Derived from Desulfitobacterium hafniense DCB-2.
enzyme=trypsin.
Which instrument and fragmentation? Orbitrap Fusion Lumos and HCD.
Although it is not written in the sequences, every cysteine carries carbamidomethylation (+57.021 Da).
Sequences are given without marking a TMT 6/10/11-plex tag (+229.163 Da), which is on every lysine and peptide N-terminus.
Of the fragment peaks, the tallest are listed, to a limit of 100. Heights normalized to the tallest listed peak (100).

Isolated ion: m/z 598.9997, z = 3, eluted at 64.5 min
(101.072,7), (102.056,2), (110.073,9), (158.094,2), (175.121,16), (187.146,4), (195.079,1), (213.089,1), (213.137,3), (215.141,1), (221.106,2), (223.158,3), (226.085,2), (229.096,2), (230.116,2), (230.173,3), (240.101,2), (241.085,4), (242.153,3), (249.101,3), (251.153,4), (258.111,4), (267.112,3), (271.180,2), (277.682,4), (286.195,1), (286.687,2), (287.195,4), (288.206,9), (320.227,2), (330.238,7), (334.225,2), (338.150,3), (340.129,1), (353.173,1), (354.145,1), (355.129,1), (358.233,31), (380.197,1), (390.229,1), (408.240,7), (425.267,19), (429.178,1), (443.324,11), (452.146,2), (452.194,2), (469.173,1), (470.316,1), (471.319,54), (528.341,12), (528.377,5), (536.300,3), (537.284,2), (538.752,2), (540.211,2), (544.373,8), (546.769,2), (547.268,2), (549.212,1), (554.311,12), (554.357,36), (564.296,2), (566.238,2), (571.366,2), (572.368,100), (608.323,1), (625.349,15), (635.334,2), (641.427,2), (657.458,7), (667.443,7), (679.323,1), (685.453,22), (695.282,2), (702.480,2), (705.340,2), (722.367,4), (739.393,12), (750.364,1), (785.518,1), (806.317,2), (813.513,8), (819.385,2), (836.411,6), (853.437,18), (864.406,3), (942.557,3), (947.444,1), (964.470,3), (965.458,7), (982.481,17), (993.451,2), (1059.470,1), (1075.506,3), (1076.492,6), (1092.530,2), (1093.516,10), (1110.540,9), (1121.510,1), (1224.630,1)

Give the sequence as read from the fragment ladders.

A neutral mass of 1793.977 Da follows from the precursor at m/z 598.9997 with charge 3+.

y ladder, read from the C-terminal end, beginning with water plus a proton (19.018):
y1 175.121: +156.103 = R
y2 288.206: +113.085 = L/I
y3 425.267: +137.061 = H
y4 554.311: +129.044 = E
y5 625.349: +71.038 = A
y6 739.393: +114.044 = N
y7 853.437: +114.044 = N
y8 982.481: +129.044 = E
y9 1110.540: +128.059 = Q
Between the last y ion and the whole peptide (MH+): 684.44 = residues left unassigned

From the N-terminus, the b series, with one proton (1.007) as its origin:
b1 287.195: +286.188 = G with the terminal +229.16
b2 358.233: +71.038 = A
b3 471.319: +113.086 = L/I
b4 572.368: +101.049 = T
b5 685.453: +113.085 = L/I
b6 813.513: +128.060 = Q
b7 942.557: +129.044 = E

Matched to GAITIQENNAEHIR, 1793.959 Da calc. Telling L from I takes more than these masses.

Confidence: almost certain
Marked peaks: 101.072 [imm Q]; 102.056 [imm E]; 110.073 [imm H]; 158.094 [y1-NH3]; 175.121 [y1]; 187.146 [internal-IT-CO]; 213.137 [y3++]; 215.141 [internal-IT]; 223.158 [internal-HI-CO]; 229.096 [internal-NN]; 230.116 [internal-QE-CO]; 230.173 [whole tag]; 240.101 [internal-QE-H2O]; 242.153 [internal-IQ]; 249.101 [internal-EH-H2O]; 251.153 [internal-HI]; 258.111 [internal-QE]; 267.112 [internal-EH]; 271.180 [y2-NH3]; 287.195 [b1]; 288.206 [y2]; 330.238 [a2]; 338.150 [internal-AEH]; 358.233 [b2]; 380.197 [internal-EHI]; 408.240 [y3-NH3]; 425.267 [y3]; 429.178 [internal-ENNA]; 443.324 [a3]; 452.194 [internal-NAEH]; 471.319 [b3]; 536.300 [y4-H2O]; 537.284 [y4-NH3]; 544.373 [a4]; 546.769 [y9-H2O++]; 547.268 [y9-H2O++ iso1]; 554.311 [y4]; 554.357 [b4-H2O]; 572.368 [b4]; 608.323 [y5-NH3]; 625.349 [y5]; 657.458 [a5]; 667.443 [b5-H2O]; 685.453 [b5]; 722.367 [y6-NH3]; 739.393 [y6]; 785.518 [a6]; 813.513 [b6]; 836.411 [y7-NH3]; 853.437 [y7]; 942.557 [b7]; 964.470 [y8-H2O]; 965.458 [y8-NH3]; 982.481 [y8]; 1092.530 [y9-H2O]; 1093.516 [y9-NH3]; 1110.540 [y9]